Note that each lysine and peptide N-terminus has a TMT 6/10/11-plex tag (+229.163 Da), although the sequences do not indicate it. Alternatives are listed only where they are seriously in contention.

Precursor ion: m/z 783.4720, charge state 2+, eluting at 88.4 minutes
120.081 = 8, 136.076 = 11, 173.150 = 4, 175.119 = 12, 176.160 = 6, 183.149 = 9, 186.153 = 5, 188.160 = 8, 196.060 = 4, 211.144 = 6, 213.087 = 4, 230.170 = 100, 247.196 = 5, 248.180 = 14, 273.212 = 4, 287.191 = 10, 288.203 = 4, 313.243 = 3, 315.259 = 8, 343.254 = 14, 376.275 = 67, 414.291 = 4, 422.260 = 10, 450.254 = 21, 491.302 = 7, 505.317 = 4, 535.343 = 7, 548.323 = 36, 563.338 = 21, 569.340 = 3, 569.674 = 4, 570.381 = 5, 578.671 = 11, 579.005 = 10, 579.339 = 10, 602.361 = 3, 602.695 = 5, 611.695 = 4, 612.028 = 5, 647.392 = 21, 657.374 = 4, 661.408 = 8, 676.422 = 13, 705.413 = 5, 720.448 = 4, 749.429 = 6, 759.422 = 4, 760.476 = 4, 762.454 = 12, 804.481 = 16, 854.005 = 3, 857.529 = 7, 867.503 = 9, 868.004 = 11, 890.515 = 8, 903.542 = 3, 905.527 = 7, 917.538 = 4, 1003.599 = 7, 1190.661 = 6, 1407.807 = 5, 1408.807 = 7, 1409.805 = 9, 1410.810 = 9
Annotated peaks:
376.275: y1 +K
491.302: y2 +D
548.323: y3 +G
661.408: y4 +L
762.454: y5 +T
890.515: y6 +Q
1003.599: y7 +L
287.191: b1 +G
450.254: b2 +Y
563.338: b3 +L
676.422: b4 +L
804.481: b5 +Q
905.527: b6 +T
1190.661: b9 +LGD
422.260: a2
535.343: a3
136.076: imm. Y
230.170: tag ion
Peptide: GYLLQTLGDK - 99%
Calculated mass: 1564.9230 Da | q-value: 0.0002 | Organism: Drosophila melanogaster | Order not fixed by the main ion series: none

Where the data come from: Biological source: Drosophila melanogaster. Recorded for this sample: run type: fraction series; strain: w1118; material: thorax (skeletal muscle), male; mixed conditions: age 1 week and 8 weeks; fraction: 10. Enzymatic digestion was performed using trypsin. Spectra from Orbitrap Fusion, fragmentation method HCD.